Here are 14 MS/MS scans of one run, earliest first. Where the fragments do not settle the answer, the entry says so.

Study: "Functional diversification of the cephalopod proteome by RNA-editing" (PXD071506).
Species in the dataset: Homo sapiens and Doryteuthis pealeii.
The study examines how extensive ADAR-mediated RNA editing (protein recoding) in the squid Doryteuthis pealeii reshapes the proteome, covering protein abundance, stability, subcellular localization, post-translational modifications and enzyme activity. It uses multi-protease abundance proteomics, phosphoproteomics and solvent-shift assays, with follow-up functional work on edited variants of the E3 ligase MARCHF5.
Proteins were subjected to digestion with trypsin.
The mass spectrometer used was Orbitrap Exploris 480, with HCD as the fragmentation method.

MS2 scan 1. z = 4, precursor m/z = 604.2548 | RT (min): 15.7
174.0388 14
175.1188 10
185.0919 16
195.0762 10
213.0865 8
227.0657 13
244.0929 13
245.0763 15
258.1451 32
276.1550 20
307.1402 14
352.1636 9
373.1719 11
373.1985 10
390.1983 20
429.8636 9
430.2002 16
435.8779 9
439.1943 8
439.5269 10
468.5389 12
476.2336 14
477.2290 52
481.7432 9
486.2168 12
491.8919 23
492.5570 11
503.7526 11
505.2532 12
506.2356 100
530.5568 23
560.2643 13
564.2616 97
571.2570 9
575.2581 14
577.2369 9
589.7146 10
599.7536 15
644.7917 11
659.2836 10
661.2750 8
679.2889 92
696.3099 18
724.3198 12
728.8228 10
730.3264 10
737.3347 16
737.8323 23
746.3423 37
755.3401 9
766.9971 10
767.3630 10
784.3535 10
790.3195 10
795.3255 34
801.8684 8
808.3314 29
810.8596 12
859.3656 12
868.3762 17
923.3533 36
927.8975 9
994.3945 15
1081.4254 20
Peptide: QTS[Phospho]AEDKKEHVSADEDSSNEK, strong or QT[Phospho]SAEDKKEHVSADEDSSNEK, very weak
Formula: C92H149N28O46P; Observed mass: 2412.990 Da
Fragment assignments, assuming the first: y2 (276.1550), y3 (390.1983), y4 (477.2290), y5 (564.2616), y6 (679.2889), y7 (808.3314), y8 (923.3533), y9 (994.3945), y10 (1081.4254), y12^2+ (659.2836), y2-H2O (258.1451), y3-NH3 (373.1719), y6-H2O (661.2750), y7-H2O (790.3195), b2-NH3 (213.0865), b14-NH3^2+ (795.3255), p-H2O^4+ (599.7536), int. ED-H2O (227.0657), int. NE (244.0929), int. ED (245.0763)

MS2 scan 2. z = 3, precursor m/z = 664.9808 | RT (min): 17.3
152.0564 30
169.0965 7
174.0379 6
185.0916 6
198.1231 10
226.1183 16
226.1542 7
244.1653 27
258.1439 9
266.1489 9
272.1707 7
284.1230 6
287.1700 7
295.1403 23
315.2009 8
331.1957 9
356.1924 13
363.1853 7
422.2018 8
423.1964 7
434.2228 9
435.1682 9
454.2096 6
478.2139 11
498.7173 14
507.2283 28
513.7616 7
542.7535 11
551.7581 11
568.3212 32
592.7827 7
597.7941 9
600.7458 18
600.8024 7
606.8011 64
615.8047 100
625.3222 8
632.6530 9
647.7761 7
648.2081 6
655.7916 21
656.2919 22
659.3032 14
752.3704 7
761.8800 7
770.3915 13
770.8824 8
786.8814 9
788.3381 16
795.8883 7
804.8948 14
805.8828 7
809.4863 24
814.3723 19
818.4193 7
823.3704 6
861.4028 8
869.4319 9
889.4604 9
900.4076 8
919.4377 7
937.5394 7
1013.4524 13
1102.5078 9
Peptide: SAKS[Phospho]PVTSEHATSPVASEK, strong
Formula: C80H134N23O34P; Observed mass: 1991.921 Da
Fragment assignments: y3 (363.1853), y4 (434.2228), y8 (818.4193), y9 (889.4604), y10^2+ (513.7616), b3 (287.1700), y2-H2O (258.1439), y16-H3PO4^2+ (804.8948), b4-H3PO4 (356.1924), b9-H3PO4 (869.4319), p-NH3^3+ (659.3032)

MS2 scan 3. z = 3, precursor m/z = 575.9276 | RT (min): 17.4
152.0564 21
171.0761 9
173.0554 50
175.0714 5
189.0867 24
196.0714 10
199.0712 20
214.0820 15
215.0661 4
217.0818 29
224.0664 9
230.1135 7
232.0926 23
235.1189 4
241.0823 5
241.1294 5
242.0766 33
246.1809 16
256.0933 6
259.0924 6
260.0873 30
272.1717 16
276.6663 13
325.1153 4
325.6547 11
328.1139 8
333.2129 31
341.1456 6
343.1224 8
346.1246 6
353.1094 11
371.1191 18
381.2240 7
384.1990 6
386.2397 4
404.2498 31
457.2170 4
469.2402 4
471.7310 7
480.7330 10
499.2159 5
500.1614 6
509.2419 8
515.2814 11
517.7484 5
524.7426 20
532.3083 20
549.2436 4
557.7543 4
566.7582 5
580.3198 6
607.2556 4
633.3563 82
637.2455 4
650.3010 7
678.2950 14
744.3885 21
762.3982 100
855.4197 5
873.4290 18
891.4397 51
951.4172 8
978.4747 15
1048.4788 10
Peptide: SARS[Phospho]PVPSEKDESEK, moderate or S[Phospho]ARSPVPSEKDESEK, very weak
Observed mass: 1724.761 Da
Fragment assignments, assuming the first: y5 (607.2556), y8 (951.4172), y9 (1048.4788), y9^2+ (524.7426), b6 (678.2950), b4-H3PO4 (384.1990), b5-H3PO4^2+ (241.1294), b6-H3PO4 (580.3198), a6 (650.3010)

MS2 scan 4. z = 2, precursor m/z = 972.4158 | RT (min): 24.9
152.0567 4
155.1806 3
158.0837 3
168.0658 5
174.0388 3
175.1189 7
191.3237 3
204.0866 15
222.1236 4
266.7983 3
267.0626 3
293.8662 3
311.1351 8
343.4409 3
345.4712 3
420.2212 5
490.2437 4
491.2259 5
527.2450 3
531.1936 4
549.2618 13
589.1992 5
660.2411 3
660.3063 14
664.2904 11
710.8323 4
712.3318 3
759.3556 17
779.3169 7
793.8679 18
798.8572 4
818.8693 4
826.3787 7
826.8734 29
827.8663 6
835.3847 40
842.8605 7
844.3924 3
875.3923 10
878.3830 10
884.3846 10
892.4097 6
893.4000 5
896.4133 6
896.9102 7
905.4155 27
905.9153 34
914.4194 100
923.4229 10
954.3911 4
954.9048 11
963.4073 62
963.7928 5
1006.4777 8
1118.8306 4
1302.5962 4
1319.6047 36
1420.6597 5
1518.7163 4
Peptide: SATS[Phospho]PTPSEKVDDESSAR, very strong
Formula: C74H123N22O37P; Observed mass: 1942.817 Da
Fragment assignments: y1 (175.1189), y4 (420.2212), y5 (549.2618), y6 (664.2904), y7 (779.3169), y8 (878.3830), y9 (1006.4777), y12 (1319.6047), y12^2+ (660.3063), y13 (1420.6597), y13^2+ (710.8323), y14^2+ (759.3556), y15^2+ (842.8605), y12-NH3 (1302.5962), y15-H3PO4^2+ (793.8679), y16-H3PO4^2+ (844.3924), y16-H2O^2+ (884.3846), b6-H3PO4 (527.2450), p-H3PO4^2+ (923.4229), p-H2O^2+ (963.4073)

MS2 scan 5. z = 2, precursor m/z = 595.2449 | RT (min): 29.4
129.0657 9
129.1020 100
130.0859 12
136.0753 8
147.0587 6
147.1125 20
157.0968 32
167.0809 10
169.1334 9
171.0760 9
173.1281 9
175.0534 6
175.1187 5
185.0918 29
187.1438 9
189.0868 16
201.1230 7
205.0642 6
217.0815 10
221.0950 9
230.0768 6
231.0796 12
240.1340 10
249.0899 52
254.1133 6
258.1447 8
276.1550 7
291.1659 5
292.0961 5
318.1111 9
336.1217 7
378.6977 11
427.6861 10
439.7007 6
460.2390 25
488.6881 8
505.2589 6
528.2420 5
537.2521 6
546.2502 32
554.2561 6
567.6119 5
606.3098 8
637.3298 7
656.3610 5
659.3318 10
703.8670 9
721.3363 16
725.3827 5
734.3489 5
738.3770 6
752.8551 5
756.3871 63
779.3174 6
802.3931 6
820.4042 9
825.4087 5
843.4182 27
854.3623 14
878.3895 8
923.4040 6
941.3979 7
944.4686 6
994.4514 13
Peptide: M[Oxidation]TSPIGS[Phospho]GSEK, moderate or M[Oxidation]TSPIGSGS[Phospho]EK, very weak
Observed mass: 1188.475 Da
Fragment assignments, assuming the first: y1 (147.1125), y2 (276.1550), y8 (854.3623), y8^2+ (427.6861), y9 (941.3979), b2 (249.0899), b3 (336.1217), y1-H2O (129.1020), y1-NH3 (130.0859), y2-H2O (258.1447), y7-H3PO4 (659.3318), y8-H3PO4 (756.3871), y8-H3PO4^2+ (378.6977), y9-H3PO4 (843.4182), y10-H3PO4 (944.4686), b2-CH4SO (185.0918), b2-H2O (231.0796), b3-H2O (318.1111), b5-H2O (528.2420), a2 (221.0950), int. TS-H2O (171.0760), int. TS (189.0868), int. SE (217.0815)

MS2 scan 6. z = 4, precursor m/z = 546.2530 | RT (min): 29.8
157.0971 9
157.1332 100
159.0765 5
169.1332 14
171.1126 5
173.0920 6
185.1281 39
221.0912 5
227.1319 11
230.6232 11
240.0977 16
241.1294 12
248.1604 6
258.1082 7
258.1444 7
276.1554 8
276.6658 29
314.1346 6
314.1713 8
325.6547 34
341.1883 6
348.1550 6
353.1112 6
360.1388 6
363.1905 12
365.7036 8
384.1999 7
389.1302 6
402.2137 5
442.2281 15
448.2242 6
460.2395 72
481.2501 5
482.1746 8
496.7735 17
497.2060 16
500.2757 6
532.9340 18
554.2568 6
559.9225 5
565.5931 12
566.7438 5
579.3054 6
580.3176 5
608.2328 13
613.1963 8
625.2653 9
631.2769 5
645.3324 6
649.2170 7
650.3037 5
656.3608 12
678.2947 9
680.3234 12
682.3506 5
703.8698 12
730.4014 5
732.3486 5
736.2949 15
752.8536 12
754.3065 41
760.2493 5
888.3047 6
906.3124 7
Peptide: SARS[Phospho]PVTSEHVKS[Phospho]PVPSEK, strong or S[Phospho]ARSPVTSEHVKS[Phospho]PVPSEK, very weak
Formula: C86H146N26O36P2; Observed mass: 2180.983 Da
Fragment assignments, assuming the first: y2 (276.1554), y3 (363.1905), y4 (460.2395), y4^2+ (230.6232), y6 (656.3608), y13^2+ (752.8536), b2 (159.0765), b4 (482.1746), b6 (678.2947), b10^2+ (566.7438), b12^2+ (680.3234), y2-H2O (258.1444), y3-H2O^2+ (173.0920), y4-H2O (442.2281), y11-NH3^2+ (650.3037), y13-H3PO4^2+ (703.8698), b4-H3PO4 (384.1999), b5-H3PO4 (481.2501), b5-H3PO4^2+ (241.1294), b6-H3PO4 (580.3176), b7-H3PO4^2+ (341.1883), int. PSE (314.1346)

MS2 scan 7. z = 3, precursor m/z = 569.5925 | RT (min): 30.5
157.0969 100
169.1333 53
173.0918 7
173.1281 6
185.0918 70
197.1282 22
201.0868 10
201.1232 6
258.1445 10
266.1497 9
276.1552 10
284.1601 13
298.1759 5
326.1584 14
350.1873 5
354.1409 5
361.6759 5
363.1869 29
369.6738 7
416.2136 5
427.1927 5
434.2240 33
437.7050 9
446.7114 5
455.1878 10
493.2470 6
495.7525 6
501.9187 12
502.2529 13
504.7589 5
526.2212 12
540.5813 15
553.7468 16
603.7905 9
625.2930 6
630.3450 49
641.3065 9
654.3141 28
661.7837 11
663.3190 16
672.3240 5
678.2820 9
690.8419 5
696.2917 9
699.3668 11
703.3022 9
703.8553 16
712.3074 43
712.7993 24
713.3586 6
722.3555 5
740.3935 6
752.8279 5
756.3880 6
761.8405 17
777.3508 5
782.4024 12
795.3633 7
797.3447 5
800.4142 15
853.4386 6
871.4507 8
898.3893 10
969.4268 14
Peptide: SPVTSEHATS[Phospho]PVASEK, very strong
Formula: C68H112N19O30P; Observed mass: 1705.756 Da
Fragment assignments: y2 (276.1552), y3 (363.1869), y4 (434.2240), y6 (630.3450), y7 (797.3447), y8 (898.3893), y9 (969.4268), y10^2+ (553.7468), y12^2+ (661.7837), y13^2+ (712.3074), y14^2+ (761.8405), y15^3+ (540.5813), b2 (185.0918), b3 (284.1601), b7^2+ (369.6738), y2-H2O (258.1445), y3-H2O^2+ (173.0918), y4-H2O (416.2136), y7-H3PO4 (699.3668), y7-H3PO4^2+ (350.1873), y8-H3PO4 (800.4142), y9-H3PO4 (871.4507), y10-H3PO4^2+ (504.7589), y13-H3PO4^2+ (663.3190), y13-H2O^2+ (703.3022), b3-H2O (266.1497), b9-H2O^2+ (446.7114), a2 (157.0969), int. PV-CO (169.1333), int. VT-CO (173.1281), int. PV (197.1282), int. VT (201.1232), int. PVT (298.1759), int. SEH (354.1409), int. TSEH (455.1878)

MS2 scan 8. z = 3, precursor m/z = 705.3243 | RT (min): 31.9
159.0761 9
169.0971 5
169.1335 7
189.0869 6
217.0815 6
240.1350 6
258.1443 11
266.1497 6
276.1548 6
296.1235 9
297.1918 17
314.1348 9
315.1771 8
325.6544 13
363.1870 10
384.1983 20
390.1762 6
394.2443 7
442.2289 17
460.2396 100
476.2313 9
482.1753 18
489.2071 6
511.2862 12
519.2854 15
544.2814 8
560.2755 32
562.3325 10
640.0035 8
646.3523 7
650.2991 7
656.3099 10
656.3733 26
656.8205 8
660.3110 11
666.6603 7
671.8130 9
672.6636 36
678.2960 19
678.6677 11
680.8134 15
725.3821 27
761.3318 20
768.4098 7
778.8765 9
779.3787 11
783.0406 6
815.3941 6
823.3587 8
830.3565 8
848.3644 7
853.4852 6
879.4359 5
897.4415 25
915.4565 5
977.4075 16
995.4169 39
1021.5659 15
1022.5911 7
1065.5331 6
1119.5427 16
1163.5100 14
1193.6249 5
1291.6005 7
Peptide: SARS[Phospho]PVTSEPAKS[Phospho]PVPSEK, very strong
Formula: C83H142N24O36P2; Observed mass: 2112.951 Da
Fragment assignments: y2 (276.1548), y3 (363.1870), y4 (460.2396), y7 (823.3587), y8^2+ (476.2313), y10 (1119.5427), y10^2+ (560.2755), b2 (159.0761), b3 (315.1771), b4 (482.1753), b6 (678.2960), b7^2+ (390.1762), b9 (995.4169), b11 (1163.5100), b12 (1291.6005), y2-H2O (258.1443), y4-H2O (442.2289), y7-H3PO4 (725.3821), y10-H3PO4 (1021.5659), y10-H3PO4^2+ (511.2862), b4-H3PO4 (384.1983), b7-H2O (761.3318), b8-H2O (848.3644), b9-H3PO4 (897.4415), b9-H2O (977.4075), b9-H2O^2+ (489.2071), b11-H3PO4 (1065.5331), b12-H3PO4 (1193.6249), b13-H3PO4^2+ (680.8134), b15-H3PO4^2+ (778.8765), a6 (650.2991), p-H3PO4^3+ (672.6636), int. PA (169.0971), int. TS (189.0869), int. SE (217.0815), int. SEP-H2O (296.1235), int. PAK (297.1918), int. SEP (314.1348), int. PAKS[Phospho]PV (660.3110), b15-H3PO4^2+ iso1 (779.3787)

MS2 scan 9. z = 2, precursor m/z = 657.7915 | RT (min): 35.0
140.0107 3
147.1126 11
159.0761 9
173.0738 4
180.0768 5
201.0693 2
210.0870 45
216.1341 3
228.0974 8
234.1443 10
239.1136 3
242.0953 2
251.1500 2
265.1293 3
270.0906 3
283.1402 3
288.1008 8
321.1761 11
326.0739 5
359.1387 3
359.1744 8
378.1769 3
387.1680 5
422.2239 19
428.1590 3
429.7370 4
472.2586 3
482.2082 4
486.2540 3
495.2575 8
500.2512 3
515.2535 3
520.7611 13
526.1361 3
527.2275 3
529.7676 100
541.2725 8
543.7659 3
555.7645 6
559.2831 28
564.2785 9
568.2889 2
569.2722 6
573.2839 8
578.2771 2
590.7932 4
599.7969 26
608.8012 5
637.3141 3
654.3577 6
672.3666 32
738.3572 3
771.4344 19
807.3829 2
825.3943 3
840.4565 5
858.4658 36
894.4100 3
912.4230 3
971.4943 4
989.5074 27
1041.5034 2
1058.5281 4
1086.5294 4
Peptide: ASS[Phospho]MSVLHTSSK, very strong
Formula: C50H88N15O22PS; Observed mass: 1313.568 Da
Fragment assignments: y1 (147.1126), y2 (234.1443), y3 (321.1761), y4 (422.2239), y5 (559.2831), y6 (672.3666), y7 (771.4344), y8 (858.4658), y8^2+ (429.7370), y9 (989.5074), y9^2+ (495.2575), b2 (159.0761), b3 (326.0739), y2-H2O (216.1341), y5-H2O (541.2725), y6-H2O (654.3577), y8-H2O (840.4565), y9-H2O (971.4943), y9-H2O^2+ (486.2540), y10-H3PO4 (1058.5281), y10-H3PO4^2+ (529.7676), y11-H3PO4^2+ (573.2839), b3-H3PO4 (228.0974), b4-H3PO4 (359.1387), b5-H2O (526.1361), p-H3PO4^2+ (608.8012), int. HT (239.1136), int. LH (251.1500)

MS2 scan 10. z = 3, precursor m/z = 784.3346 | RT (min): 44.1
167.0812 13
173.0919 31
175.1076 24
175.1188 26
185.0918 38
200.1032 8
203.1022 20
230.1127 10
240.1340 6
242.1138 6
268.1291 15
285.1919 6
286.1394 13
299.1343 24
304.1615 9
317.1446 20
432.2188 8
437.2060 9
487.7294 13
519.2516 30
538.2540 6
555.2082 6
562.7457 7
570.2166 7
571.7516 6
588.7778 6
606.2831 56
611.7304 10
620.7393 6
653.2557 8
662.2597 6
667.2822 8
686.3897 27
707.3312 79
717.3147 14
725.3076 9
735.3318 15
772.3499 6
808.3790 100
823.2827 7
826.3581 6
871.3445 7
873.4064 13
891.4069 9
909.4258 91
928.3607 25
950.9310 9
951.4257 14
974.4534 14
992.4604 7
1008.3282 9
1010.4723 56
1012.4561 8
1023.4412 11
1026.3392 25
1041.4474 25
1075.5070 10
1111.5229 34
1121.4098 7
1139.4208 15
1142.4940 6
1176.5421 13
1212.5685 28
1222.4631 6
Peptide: TAGSPGS[Phospho]SDEGITTTTTTSSQER, weak or TAGSPGSS[Phospho]DEGITTTTTTSSQER, weak or TAGS[Phospho]PGSSDEGITTTTTTSSQER, very weak
Observed mass: 2349.982 Da
Fragment assignments, assuming the first: y1 (175.1188), y2 (304.1615), y3 (432.2188), y4 (519.2516), y5 (606.2831), y6 (707.3312), y7 (808.3790), y8 (909.4258), y9 (1010.4723), y10 (1111.5229), y11 (1212.5685), b2 (173.0919), b3 (230.1127), b4 (317.1446), b11 (1026.3392), b12 (1139.4208), y8-H2O (891.4069), y9-H2O (992.4604), y20-H3PO4^2+ (1012.4561), b4-H2O (299.1343), b10-H3PO4 (871.3445), b11-H3PO4 (928.3607), b11-H2O (1008.3282), b12-H3PO4 (1041.4474), b12-H2O (1121.4098), b13-H3PO4 (1142.4940), b13-H2O (1222.4631), int. SP-H2O (167.0812), int. TT-CO (175.1076), int. SP (185.0918), int. TT (203.1022), int. GSP (242.1138)

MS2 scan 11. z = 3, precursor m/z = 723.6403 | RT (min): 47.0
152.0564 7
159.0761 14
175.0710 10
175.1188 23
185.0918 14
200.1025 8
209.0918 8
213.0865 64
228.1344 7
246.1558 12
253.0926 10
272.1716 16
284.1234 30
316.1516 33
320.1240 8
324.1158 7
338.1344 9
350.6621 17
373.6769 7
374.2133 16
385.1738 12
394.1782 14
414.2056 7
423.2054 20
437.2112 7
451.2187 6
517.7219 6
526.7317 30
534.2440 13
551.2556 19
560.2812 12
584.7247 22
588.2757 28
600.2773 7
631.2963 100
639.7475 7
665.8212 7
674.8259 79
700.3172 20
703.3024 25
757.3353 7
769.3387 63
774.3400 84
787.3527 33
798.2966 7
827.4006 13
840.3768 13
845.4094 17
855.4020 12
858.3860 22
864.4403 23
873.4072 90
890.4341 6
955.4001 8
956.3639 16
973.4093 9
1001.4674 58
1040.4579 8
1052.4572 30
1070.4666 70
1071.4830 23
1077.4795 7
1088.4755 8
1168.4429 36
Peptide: SSYIHDAVQPDASS[Phospho]PC[Carbamidomethyl]QAR, very strong
Formula: C86H134N27O35PS; Observed mass: 2167.899 Da
Fragment assignments: y1 (175.1188), y2 (246.1558), y3 (374.2133), y4 (534.2440), y5 (631.2963), y5^2+ (316.1516), y6 (798.2966), y8 (956.3639), y10 (1168.4429), y10^2+ (584.7247), b2 (175.0710), b3 (338.1344), b4 (451.2187), b5 (588.2757), b6 (703.3024), b7 (774.3400), b8 (873.4072), b8^2+ (437.2112), b9 (1001.4674), y6-H3PO4 (700.3172), y6-H3PO4^2+ (350.6621), y7-H3PO4 (787.3527), y7-H3PO4^2+ (394.1782), y8-H3PO4 (858.3860), y9-H3PO4 (973.4093), y10-H3PO4 (1070.4666), y11-H2O^2+ (639.7475), b3-H2O (320.1240), b8-H2O (855.4020), a5 (560.2812), a8 (845.4094), int. AS (159.0761), int. PD-CO (185.0918), int. QA (200.1025), int. PD (213.0865), int. VQ (228.1344), int. HD (253.0926), int. PDA (284.1234)

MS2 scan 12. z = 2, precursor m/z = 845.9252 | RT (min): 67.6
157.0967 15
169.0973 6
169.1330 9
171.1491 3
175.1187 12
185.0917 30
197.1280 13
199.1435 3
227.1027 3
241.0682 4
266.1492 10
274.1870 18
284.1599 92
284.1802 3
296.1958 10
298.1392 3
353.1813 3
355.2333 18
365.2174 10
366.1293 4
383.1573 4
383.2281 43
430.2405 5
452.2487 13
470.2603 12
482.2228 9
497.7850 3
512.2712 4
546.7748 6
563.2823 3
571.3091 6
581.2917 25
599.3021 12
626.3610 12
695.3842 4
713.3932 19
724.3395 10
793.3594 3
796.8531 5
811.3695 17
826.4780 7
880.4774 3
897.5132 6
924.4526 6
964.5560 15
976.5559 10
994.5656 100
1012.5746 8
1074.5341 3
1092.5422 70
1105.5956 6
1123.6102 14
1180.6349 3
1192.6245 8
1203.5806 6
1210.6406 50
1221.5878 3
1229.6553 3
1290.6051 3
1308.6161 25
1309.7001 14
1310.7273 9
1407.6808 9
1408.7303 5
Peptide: SPVVSEPAISPVSS[Phospho]VR, moderate or SPVVSEPAISPVS[Phospho]SVR, very weak
Observed mass: 1689.836 Da
Fragment assignments, assuming the first: y1 (175.1187), y2 (274.1870), y6 (724.3395), y7 (811.3695), y8 (924.4526), y10 (1092.5422), y10^2+ (546.7748), y11 (1221.5878), y12 (1308.6161), y13 (1407.6808), b2 (185.0917), b3 (284.1599), b4 (383.2281), b5 (470.2603), b6 (599.3021), b9 (880.4774), y4-H3PO4 (430.2405), y6-H3PO4 (626.3610), y7-H3PO4 (713.3932), y7-H2O (793.3594), y8-H3PO4 (826.4780), y9-H3PO4 (897.5132), y10-H3PO4 (994.5656), y10-H2O (1074.5341), y10-H3PO4^2+ (497.7850), y11-H3PO4 (1123.6102), y11-H2O (1203.5806), y12-H3PO4 (1210.6406), y12-H2O (1290.6051), y13-H3PO4 (1309.7001), b3-H2O (266.1492), b4-H2O (365.2174), b5-H2O (452.2487), b6-H2O (581.2917), a2 (157.0967), a4 (355.2333), a6 (571.3091), int. PA (169.0973), int. PV-CO (169.1330), int. VV-CO (171.1491), int. PV (197.1280), int. VV (199.1435), int. EP (227.1027), int. PVV (296.1958), int. EPA (298.1392), int. PVVSE (512.2712)

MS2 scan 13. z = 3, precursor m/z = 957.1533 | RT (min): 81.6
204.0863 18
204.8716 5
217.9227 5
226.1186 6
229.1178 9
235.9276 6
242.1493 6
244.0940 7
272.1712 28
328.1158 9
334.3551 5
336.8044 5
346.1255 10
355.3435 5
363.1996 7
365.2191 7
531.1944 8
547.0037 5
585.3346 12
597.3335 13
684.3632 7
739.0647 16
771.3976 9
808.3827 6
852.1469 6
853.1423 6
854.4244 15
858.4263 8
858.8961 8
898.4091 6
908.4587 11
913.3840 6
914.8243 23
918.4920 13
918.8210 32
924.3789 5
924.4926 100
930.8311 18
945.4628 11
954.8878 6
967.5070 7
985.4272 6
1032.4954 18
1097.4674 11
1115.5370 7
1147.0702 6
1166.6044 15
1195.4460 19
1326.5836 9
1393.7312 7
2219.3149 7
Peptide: unassigned
Observed mass: 2868.438 Da

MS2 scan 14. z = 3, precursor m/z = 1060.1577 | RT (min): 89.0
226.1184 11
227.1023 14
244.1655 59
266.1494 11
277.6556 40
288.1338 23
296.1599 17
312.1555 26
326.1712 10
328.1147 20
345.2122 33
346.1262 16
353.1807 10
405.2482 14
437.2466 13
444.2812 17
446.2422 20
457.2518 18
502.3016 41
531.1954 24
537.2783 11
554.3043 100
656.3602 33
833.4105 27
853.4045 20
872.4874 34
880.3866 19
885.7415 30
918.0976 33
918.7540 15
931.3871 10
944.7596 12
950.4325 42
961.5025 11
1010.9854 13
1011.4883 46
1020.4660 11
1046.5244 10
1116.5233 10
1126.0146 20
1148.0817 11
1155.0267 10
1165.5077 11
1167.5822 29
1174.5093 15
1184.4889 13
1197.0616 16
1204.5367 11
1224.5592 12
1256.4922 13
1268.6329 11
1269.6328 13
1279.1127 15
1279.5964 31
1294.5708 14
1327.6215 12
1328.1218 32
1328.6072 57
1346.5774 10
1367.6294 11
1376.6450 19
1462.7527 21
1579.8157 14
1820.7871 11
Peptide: unassigned
Observed mass: 3177.451 Da